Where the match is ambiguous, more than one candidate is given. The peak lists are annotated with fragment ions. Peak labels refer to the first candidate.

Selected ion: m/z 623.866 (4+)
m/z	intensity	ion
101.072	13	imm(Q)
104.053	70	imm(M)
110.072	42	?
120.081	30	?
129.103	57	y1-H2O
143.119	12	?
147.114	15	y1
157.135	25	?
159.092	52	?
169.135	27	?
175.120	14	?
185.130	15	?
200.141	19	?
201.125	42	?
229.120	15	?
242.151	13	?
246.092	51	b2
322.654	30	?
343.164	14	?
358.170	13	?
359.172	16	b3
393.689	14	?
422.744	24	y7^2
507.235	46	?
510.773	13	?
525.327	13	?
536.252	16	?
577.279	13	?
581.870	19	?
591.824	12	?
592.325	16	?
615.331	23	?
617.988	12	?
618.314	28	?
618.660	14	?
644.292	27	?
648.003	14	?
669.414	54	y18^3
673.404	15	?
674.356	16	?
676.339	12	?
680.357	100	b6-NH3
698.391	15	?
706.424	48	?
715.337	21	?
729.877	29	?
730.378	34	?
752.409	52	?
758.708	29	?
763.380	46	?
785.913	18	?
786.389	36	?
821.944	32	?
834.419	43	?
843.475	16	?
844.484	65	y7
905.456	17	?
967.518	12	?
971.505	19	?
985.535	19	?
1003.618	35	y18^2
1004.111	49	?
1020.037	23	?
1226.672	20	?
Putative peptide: MNIQPLGDRVVIKALPLEEKTK
How sure: 60%
Precursor neutral mass: 2491.435 Da
Probably mixed in: DLNAASVEAAMR/2 at m/z 624.31, with 175.12 is y1 | 229.12 is b2 | 343.16 is b3 | 577.28 is y5 | 763.38 is y7 | 834.42 is y8 | 905.46 is y9

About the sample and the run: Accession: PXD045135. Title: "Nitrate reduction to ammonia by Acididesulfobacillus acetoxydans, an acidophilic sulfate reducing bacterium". Sample: Acididesulfobacillus acetoxydans. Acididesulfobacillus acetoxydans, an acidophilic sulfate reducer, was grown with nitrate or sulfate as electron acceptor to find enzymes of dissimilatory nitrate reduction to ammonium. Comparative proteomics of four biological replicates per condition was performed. Proteolysis was carried out with trypsin. Measured on Orbitrap Exploris 480 (HCD).